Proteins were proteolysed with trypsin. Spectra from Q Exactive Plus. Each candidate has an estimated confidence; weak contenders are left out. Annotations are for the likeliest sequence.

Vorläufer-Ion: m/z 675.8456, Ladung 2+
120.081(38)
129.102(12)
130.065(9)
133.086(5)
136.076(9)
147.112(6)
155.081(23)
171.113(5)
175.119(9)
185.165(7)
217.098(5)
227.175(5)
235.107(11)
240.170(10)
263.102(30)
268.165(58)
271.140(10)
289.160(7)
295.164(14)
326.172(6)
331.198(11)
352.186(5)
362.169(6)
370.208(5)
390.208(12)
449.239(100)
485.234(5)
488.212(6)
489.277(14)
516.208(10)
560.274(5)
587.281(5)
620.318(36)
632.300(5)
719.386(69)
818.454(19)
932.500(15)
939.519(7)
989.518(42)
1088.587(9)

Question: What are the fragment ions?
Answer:
175.119  y1 +R
289.160  y3 +GG
390.208  y4 +T
489.277  y5 +V
620.318  y6 +M
719.386  y7 +V
818.454  y8 +V
932.500  y9 +N
989.518  y10 +G
1088.587  y11 +V
263.102  b2 +FD
362.169  b3 +V
632.300  b6 +GNV
516.208  b5-NH3
235.107  a2
271.140  VGN internal
370.208  VGNV internal
120.081  Imm-F

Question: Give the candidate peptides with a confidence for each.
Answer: FDVGNVVMVTGGR
Reliability: firm, 99%
Next best: none found